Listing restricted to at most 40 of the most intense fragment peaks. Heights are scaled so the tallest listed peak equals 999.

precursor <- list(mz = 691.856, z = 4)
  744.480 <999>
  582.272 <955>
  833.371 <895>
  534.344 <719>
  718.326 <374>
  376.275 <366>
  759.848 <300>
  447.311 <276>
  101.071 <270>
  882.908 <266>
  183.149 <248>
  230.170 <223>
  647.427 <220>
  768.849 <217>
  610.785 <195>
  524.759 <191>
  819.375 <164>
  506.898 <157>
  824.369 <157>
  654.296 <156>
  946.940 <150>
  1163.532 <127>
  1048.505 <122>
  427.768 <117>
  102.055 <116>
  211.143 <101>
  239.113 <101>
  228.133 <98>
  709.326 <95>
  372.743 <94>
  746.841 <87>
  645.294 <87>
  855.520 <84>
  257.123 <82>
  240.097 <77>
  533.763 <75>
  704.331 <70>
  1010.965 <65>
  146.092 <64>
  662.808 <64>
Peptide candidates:
  [TMT6plex]-RC[Carbamidomethyl]EEMLN[Deamidated]GSQTEVQQPLSAK[TMT6plex] (99%)
Theoretical neutral mass: 2763.3937 Da
Explained intensity: 90%
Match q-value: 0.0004
Protein match: SGT1 homolog, MIS12 kinetochore complex assembly cochaperone (SUGT1, A0A8V0X843)
Position in protein: 114-133
Species: Gallus gallus
Stretches of unproven order: R1-L6
Peak annotations:
  744.480 <999> (y5)
  582.272 <955> (b7++)
  833.371 <895> (b12++)
  534.344 <719> (y3)
  718.326 <374> (b10++)
  376.275 <366> (y1)
  759.848 <300> (b11-H2O++)
  447.311 <276> (y2)
  101.071 <270> (imm. Q)
  882.908 <266> (b13++)
  183.149 <248> (int. PL-CO)
  230.170 <223> (tag ion)
  647.427 <220> (y4)
  768.849 <217> (b11++)
  610.785 <195> (b8++)
  524.759 <191> (b6++)
  819.375 <164> (none)
  506.898 <157> (none)
  824.369 <157> (b12-H2O++)
  654.296 <156> (b9++)
  946.940 <150> (b14++)
  1163.532 <127> (b7)
  1048.505 <122> (b6)
  427.768 <117> (y6-H2O++)
  102.055 <116> (imm. E)
  211.143 <101> (int. PL)
  239.113 <101> (none)
  228.133 <98> (int. VQ)
  709.326 <95> (b10-H2O++)
  372.743 <94> (y5++)
  746.841 <87> (none)
  645.294 <87> (b9-H2O++)
  855.520 <84> (none)
  257.123 <82> (int. QQ)
  240.097 <77> (none)
  533.763 <75> (none)
  704.331 <70> (none)
  1010.965 <65> (b15++)
  146.092 <64> (none)
  662.808 <64> (none)

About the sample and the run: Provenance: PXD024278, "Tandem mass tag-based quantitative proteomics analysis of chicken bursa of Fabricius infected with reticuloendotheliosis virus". The analysed material came from Gallus gallus. Sample conditions: strain: specific-pathogen-free chicken; material: bursa of Fabricius; fraction: 5. Digest: trypsin. Which instrument and fragmentation? Q Exactive Plus and HCD.